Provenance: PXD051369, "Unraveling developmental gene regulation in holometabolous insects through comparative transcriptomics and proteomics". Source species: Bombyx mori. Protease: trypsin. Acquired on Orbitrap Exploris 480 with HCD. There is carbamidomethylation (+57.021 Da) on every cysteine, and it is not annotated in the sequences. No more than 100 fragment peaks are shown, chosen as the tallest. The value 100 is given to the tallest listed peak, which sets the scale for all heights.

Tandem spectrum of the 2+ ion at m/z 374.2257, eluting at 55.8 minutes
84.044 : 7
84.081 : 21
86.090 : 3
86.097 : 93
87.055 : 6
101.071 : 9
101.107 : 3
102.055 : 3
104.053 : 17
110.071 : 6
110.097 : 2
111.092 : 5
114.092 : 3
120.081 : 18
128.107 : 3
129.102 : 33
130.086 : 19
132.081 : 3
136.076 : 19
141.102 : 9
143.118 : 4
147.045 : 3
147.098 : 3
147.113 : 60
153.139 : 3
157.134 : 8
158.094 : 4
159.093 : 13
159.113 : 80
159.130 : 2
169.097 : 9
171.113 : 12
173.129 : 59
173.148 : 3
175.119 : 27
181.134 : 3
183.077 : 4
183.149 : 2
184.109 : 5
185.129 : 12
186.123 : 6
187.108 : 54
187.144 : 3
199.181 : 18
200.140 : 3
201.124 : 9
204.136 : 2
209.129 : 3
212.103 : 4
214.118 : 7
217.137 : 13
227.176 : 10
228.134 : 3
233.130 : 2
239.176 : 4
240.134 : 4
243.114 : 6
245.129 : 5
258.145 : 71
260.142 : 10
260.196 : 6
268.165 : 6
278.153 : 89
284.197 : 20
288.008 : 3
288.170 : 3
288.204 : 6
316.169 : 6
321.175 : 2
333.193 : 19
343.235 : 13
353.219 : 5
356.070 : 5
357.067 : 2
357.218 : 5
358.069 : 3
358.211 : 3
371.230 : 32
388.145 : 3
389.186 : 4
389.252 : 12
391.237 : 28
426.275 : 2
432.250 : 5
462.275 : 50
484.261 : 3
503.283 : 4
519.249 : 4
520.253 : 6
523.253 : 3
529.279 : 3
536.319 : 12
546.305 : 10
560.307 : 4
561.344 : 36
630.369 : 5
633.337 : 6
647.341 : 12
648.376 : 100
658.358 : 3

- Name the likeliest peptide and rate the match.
  VSVAIMK
ID confidence: 0.99

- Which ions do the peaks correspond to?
  y1 (147.113), y2 (278.153), y3 (391.237), y4 (462.275), y5 (561.344), y6 (648.376), b2 (187.108), y1-H2O (129.102), y1-NH3 (130.086), y2-H2O (260.142), y6-H2O (630.369), b2-H2O (169.097), b3-H2O (268.165), a2 (159.113), int. VA-CO (143.118), int. AI-CO (157.134), int. VA (171.113), int. AI (185.129), int. SVA-H2O (240.134), int. SVA (258.145), int. VAI (284.197), int. AIM (316.169), int. SVAI (371.230), imm(K-NH3) (84.081), imm(L/I) (86.097), imm(K) (101.107), imm(M) (104.053)

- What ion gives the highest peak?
  Ion: y6. m/z: 648.376. Corresponds to the last 6 residues (SVAIMK), charge 1+.

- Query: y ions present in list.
  y1, y2, y3, y4, y5 and y6.

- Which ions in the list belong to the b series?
  b2.

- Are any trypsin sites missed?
  No missed cleavages.